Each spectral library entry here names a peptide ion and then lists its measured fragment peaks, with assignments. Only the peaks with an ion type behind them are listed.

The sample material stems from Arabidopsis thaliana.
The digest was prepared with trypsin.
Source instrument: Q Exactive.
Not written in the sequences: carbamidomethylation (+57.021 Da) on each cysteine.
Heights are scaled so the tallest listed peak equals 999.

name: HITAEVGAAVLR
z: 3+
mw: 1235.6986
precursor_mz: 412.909
mzs: [129.067, 158.094, 175.120, 200.104, 223.156, 251.151, 271.177, 288.204, 299.173, 352.199, 387.273, 405.229, 423.236, 458.311, 524.286, 529.347, 534.271, 552.279, 586.369, 685.435, 708.368]
intensities: [103, 45, 410, 82, 384, 462, 214, 327, 81, 44, 395, 84, 213, 712, 113, 293, 45, 880, 999, 47, 176]
label: ["internal GA", "y1-NH3", "y1", "internal GAA", "a2", "b2", "y2-NH3", "y2", "internal VGAA", "b3", "y3", "b4-H2O", "b4", "y4", "a5", "y5", "b5-H2O", "b5", "y6", "y7", "b7"]
Reliability: 99%

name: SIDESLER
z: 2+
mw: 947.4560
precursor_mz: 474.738
mzs: [158.094, 173.129, 175.120, 201.124, 229.120, 245.079, 314.101, 332.109, 417.245, 504.281, 615.310, 633.323, 731.325, 748.351]
intensities: [34, 999, 213, 115, 26, 21, 20, 27, 33, 178, 29, 190, 21, 820]
label: ["y1-NH3", "a2", "y1", "b2", "internal ID", "internal DE", "internal DES-H2O", "internal DES", "y3", "y4", "y5-H2O", "y5", "y6-NH3", "y6"]
Reliability: 99%

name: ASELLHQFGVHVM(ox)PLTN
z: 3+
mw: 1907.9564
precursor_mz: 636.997
mzs: [120.082, 131.083, 133.062, 141.067, 159.078, 183.151, 211.145, 215.140, 217.084, 234.109, 245.097, 270.109, 288.121, 401.204, 610.317, 651.347, 659.854, 733.373, 779.409, 1082.571, 1219.647]
intensities: [185, 71, 999, 67, 144, 92, 49, 65, 237, 340, 67, 170, 238, 171, 328, 92, 199, 529, 83, 302, 59]
label: ["imm(F)", "a2", "y1", "b2-H2O", "b2", "internal PL-CO", "internal PL", "internal LT", "y2-NH3", "y2", "internal M(ox)P", "b3-H2O", "b3", "b4", "b11++", "b6", "b12++", "b13++", "b7", "b10", "b11"]
Reliability: 99%

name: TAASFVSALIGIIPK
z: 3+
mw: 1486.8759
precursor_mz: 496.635
mzs: [120.082, 129.103, 145.098, 147.114, 171.113, 173.093, 226.157, 235.109, 244.168, 284.199, 313.150, 357.253, 460.221, 527.360, 640.441, 753.524, 911.599]
intensities: [320, 151, 184, 88, 57, 205, 69, 53, 999, 164, 63, 86, 81, 422, 250, 88, 63]
label: ["imm(F)", "y1-H2O", "a2", "y1", "internal IG", "b2", "y2-H2O", "internal SF", "y2", "internal LIG", "b4-H2O", "y3", "b5-H2O", "y5", "y6", "y7", "y9"]
Reliability: 99%

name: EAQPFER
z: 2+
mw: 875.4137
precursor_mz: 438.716
mzs: [120.082, 158.093, 173.093, 175.120, 183.077, 200.104, 201.087, 217.134, 226.119, 245.129, 274.646, 277.120, 287.136, 304.162, 311.136, 329.671, 374.172, 451.232, 531.259, 548.285, 659.320, 676.344]
intensities: [133, 36, 74, 264, 220, 111, 26, 58, 25, 44, 101, 28, 27, 110, 105, 109, 24, 147, 72, 999, 118, 55]
label: ["imm(F)", "y1-NH3", "a2", "y1", "b2-H2O", "internal AQ", "b2", "internal PF-CO", "internal QP", "internal PF", "y4++", "internal FE", "y2-NH3", "y2", "b3-H2O", "y5-H2O++", "internal PFE", "y3", "y4-NH3", "y4", "y5-NH3", "y5"]
Reliability: 99%

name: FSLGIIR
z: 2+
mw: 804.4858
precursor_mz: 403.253
mzs: [120.082, 143.119, 158.094, 171.114, 173.129, 175.120, 201.124, 207.114, 217.099, 227.176, 235.110, 258.146, 271.178, 284.198, 288.205, 330.183, 371.231, 401.288, 441.285, 458.311, 554.366, 571.397, 640.418, 658.429]
intensities: [999, 24, 42, 33, 74, 194, 27, 271, 42, 10, 111, 28, 113, 40, 60, 10, 24, 59, 22, 517, 29, 534, 42, 494]
label: ["imm(F)", "internal LG-CO", "y1-NH3", "internal LG", "internal SL-CO", "y1", "internal SL", "a2", "b2-H2O", "internal II", "b2", "internal SLG", "y2-NH3", "internal LGI", "y2", "b3-H2O", "internal SLGI", "y3", "y4-NH3", "y4", "y5-NH3", "y5", "y6-H2O", "y6"]
Reliability: 99%